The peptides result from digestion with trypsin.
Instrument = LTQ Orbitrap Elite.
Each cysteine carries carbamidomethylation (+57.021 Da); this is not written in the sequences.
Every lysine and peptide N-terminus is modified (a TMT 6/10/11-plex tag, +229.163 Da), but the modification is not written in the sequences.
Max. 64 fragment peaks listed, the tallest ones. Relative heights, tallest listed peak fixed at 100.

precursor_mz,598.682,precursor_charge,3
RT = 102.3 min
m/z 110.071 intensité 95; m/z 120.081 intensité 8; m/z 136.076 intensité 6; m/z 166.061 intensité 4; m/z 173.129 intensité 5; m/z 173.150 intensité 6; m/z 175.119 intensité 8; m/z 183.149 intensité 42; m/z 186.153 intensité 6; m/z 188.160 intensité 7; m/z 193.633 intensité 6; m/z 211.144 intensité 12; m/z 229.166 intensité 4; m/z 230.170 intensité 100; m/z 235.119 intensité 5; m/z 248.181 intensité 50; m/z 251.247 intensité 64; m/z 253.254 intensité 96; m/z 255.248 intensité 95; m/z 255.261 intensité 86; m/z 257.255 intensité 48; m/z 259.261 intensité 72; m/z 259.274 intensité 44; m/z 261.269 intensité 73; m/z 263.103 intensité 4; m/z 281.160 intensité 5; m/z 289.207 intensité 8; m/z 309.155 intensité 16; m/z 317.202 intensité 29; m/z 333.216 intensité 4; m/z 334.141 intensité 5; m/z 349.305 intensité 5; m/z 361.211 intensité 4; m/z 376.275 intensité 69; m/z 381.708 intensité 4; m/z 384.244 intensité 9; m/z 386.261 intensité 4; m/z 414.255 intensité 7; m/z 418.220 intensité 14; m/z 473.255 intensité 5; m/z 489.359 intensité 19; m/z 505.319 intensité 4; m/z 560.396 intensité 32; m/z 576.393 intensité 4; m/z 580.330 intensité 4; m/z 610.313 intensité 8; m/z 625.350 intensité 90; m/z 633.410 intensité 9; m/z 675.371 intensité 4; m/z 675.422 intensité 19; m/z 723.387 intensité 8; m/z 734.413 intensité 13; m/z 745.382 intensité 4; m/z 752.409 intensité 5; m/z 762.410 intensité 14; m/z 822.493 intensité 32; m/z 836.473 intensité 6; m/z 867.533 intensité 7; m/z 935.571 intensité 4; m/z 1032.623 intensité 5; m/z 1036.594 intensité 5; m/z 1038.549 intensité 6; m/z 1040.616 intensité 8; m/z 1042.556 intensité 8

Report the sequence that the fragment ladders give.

The precursor, m/z 598.682 with charge state 3+, has neutral mass 1793.024 Da.

In the y series, reading runs from the C-terminus and begins at water plus a proton (19.018):
y1 376.275: +357.257 = K(+229.16)
y2 489.359: +113.084 = L/I
y3 560.396: +71.037 = A
y4 675.422: +115.026 = D
y5 822.493: +147.071 = F
y6 935.571: +113.078 = L/I
y7 1032.623: +97.052 = P
The gap from the last y ion to the whole peptide (MH+) is 761.41, which corresponds to an open gap

Take a proton (1.007) as the start and read the b series from the N-terminus:
b1 317.202: +316.195 = S with the terminal +229.16
b2 414.255: +97.053 = P
b4 625.350: +211.095 = a gap that fits N + P (order open)
b5 762.410: +137.060 = H

Partial sequence: SP(211.095 Da)HPLFDALK. Any L could be I.

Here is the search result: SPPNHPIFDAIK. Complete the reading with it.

PN accounts for the 211.095 gap (calc. 211.096).
The peptide's calculated mass is 1793.024 Da.

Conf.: 0.99
Interpreted peaks: 376.275 = y1; 489.359 = y2; 560.396 = y3; 675.422 = y4; 822.493 = y5; 935.571 = y6; 1032.623 = y7; 317.202 = b1; 414.255 = b2; 625.350 = b4; 762.410 = b5; 381.708 = b5²⁺; 745.382 = b5-NH3; 289.207 = a1; 386.261 = a2; 734.413 = a5; 309.155 = int PPN; 334.141 = int FDA; 110.071 = imm(H); 120.081 = imm(F); 230.170 = cleaved tag